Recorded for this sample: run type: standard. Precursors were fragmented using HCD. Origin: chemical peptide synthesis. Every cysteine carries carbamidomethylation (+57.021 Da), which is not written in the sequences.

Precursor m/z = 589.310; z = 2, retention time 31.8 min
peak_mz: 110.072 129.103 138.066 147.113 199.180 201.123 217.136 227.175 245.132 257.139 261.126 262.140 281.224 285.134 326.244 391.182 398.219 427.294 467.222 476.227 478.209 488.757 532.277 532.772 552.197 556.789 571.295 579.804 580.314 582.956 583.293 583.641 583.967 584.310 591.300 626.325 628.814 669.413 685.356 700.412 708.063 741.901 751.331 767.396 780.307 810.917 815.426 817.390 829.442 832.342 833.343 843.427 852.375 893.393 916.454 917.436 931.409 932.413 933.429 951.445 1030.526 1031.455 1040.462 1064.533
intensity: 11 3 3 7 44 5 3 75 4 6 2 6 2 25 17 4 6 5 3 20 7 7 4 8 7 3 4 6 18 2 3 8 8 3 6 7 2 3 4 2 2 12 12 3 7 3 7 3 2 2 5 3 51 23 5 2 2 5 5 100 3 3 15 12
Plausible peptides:
1. ILVTCISEDK - confident, 99%
Modified residues: only the fixed ones
Elemental formula: C50H88N12O18S
Calculated monoisotopic mass: 1176.6060 Da
Intensity explained: 60%
Bonds covered: 9 of 9
Neutral mass: 1176.605 Da
Stretches of unproven order: none
Interpreted peaks:
m/z 147.113: y1
m/z 262.140: y2
m/z 391.182: y3
m/z 478.209: y4
m/z 591.300: y5
m/z 751.331: y6
m/z 852.375: y7
m/z 951.445: y8
m/z 476.227: y8++
m/z 1064.533: y9
m/z 532.772: y9++
m/z 227.175: b2
m/z 326.244: b3
m/z 427.294: b4
m/z 700.412: b6
m/z 129.103: y1-H2O
m/z 933.429: y8-H2O
m/z 467.222: y8-H2O++
m/z 199.180: a2
m/z 201.123: internal-VT